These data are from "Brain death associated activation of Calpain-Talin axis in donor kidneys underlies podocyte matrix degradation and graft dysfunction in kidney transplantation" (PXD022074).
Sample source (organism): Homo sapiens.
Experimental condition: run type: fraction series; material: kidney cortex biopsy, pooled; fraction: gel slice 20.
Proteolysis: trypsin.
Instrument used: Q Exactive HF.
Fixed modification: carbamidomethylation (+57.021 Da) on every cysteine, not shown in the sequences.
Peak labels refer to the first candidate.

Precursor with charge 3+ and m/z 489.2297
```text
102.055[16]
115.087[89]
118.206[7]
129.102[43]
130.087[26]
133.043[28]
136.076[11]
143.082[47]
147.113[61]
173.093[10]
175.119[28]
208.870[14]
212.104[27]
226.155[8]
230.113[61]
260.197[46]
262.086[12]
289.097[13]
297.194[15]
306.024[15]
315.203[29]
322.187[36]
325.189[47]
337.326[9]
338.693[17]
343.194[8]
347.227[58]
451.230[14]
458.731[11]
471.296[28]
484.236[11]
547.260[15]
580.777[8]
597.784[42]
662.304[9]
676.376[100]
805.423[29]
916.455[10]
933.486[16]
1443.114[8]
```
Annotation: {"175.119": "y1 +R", "322.187": "y2 +F", "451.230": "y3 +E", "676.376": "y5 +PK", "338.693": "y5^2", "805.423": "y6 +E", "933.486": "y7 +Q", "547.260": "y8^2 +C", "597.784": "y9^2 +T", "662.304": "y10^2 +E", "143.082": "b2 +AA", "916.455": "y7-NH3", "458.731": "y7-NH3^2", "115.087": "a2", "226.155": "int(PK)", "262.086": "int(TC)", "289.097": "int(CQ)", "102.055": "Imm-E", "133.043": "Imm-C(cam)"}
Peptide candidates:
1) AAETCQEPKEFR (very high)
Mods: only the fixed ones
Calculated mass: 1464.6667 Da
Bonds covered: 9 of 11
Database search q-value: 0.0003
Protein's organism: Homo sapiens
Measured neutral mass: 1464.667 Da
Order taken from the database: P8-K9